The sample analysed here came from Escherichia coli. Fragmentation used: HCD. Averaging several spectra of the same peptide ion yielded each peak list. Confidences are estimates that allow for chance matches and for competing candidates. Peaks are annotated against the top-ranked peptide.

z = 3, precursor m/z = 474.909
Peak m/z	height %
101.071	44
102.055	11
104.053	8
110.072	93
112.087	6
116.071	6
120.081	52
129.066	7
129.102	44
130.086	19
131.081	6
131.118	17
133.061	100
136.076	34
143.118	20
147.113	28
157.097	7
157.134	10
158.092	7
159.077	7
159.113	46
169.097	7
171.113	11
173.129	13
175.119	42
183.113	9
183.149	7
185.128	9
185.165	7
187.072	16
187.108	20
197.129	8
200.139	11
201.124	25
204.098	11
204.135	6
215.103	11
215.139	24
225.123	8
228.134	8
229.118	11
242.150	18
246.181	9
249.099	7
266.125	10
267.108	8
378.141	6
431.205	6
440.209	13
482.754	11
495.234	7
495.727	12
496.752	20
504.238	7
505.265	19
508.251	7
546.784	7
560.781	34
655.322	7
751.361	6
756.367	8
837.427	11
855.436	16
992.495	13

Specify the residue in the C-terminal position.
The residue is asparagine (N).

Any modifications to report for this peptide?
No, none to report.

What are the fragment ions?
imm(Q) at 101.071, imm(E) at 102.055, imm(H) at 110.072, imm(F) at 120.081, y1 at 133.061, y2-NH3 at 187.072, y2 at 204.098, b2-NH3 at 225.123, b2 at 242.150, b8^2 at 496.752, b4 at 508.251, b9^2 at 560.781, b5 at 655.322, b6 at 756.367, b7-H2O at 837.427, b7 at 855.436, b8 at 992.495

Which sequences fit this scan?
LQEHFTVHQVAN
P(correct): 99%